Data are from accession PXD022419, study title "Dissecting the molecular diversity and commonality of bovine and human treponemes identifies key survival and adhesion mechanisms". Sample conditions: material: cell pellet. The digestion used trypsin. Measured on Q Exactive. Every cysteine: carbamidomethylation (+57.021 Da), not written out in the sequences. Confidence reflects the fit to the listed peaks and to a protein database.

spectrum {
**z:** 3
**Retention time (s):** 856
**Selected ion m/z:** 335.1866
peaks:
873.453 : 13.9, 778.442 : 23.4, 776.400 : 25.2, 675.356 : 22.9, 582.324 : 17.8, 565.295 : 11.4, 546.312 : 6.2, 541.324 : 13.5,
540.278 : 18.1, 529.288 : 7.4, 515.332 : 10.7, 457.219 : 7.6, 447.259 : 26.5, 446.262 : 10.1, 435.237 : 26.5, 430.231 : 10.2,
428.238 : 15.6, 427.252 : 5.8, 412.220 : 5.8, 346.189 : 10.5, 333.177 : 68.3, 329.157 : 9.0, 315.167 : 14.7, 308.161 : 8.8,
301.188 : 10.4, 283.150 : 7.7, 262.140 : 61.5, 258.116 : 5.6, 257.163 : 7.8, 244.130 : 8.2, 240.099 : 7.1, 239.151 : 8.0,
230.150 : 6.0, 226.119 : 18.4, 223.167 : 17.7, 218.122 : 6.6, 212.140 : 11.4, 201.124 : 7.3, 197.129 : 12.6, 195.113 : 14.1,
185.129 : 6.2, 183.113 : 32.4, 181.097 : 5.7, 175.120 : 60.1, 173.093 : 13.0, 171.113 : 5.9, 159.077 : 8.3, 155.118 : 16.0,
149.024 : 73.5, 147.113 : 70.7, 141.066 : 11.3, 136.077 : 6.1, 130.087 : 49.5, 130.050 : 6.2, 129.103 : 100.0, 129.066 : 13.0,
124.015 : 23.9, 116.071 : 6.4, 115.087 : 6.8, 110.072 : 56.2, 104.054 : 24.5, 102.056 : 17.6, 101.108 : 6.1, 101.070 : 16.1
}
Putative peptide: KTAEQIADK - confident
PTMs: none
Chemical formula: C42H74N12O16
Monoisotopic mass: 1002.5346 Da
Error: +3.4 ppm
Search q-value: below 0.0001
Protein match: Flagellar motor switch protein FliN (HMPREF9195_01569, A0AA87NQ02)
Protein positions: 198-206
Neutral mass: 1002.538 Da
Order not shown by the fragments: K1-T2
Peak assignments:
101.070 immonium Q
101.108 a1
102.056 immonium E
129.103 y1-18
130.087 y1-17
147.113 y1
212.140 b2-18
230.150 b2
244.130 y2-18
262.140 y2
301.188 b3
315.167 y3-18
333.177 y3
412.220 b4-18
430.231 b4
446.262 y4
540.278 b5-18